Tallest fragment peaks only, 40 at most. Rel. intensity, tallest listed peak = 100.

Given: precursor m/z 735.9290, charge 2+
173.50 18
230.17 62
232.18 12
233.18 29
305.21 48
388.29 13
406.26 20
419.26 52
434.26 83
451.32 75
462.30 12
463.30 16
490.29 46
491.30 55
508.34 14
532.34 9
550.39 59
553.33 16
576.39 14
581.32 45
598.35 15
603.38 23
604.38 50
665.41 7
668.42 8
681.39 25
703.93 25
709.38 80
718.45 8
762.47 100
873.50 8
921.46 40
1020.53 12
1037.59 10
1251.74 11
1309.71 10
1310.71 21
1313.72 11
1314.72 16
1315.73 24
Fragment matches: 451.32 [y1], 550.39 [y2], 665.41 [y3], 762.47 [y4], 1037.59 [y6], 434.26 [b1], 581.32 [b2], 709.38 [b3], 921.46 [b5], 1020.53 [b6], 873.50 [y5-NH3], 406.26 [a1], 553.33 [a2], 681.39 [a3], 305.21 [whole tag]
First choice: [TMTpro]-EFQPDVK[TMTpro]
ID confidence: fairly high, 90%
Formula: C55[13C]14H109N11[15N]4O19
Share of listed intensity explained: 52%
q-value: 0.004

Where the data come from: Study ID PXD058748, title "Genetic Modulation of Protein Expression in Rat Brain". The specimen is from Rattus norvegicus. Conditions of this sample: material: whole brain. The proteins underwent trypsin digestion. Acquired on Orbitrap Fusion with HCD.